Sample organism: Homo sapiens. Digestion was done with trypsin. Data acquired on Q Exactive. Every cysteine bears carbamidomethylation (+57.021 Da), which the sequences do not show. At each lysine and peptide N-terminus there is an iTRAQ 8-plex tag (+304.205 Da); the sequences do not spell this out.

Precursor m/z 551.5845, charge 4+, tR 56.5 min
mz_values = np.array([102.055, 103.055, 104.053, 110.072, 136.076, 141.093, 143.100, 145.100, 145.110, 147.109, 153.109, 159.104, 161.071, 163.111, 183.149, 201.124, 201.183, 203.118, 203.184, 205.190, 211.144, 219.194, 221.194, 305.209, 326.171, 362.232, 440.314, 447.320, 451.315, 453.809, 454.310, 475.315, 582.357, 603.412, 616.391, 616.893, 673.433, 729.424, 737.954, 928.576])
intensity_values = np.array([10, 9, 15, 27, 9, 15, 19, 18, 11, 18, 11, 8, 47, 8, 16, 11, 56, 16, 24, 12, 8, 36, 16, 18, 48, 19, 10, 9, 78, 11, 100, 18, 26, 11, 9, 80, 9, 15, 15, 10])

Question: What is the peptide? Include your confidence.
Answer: GLKPLDIEFMK (confident)

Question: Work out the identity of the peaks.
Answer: 454.310 b3^2+, 616.893 b6^2+, 451.315 y1, 326.171 PLD internal, 582.357 y2, 362.232 b1, 305.209 tag ion, 475.315 b2, 183.149 PL-CO internal, 737.954 b8^2+, 104.053 imm M, 729.424 y3, 102.055 imm E, 673.433 b7^2+, 447.320 a2, 211.144 PL internal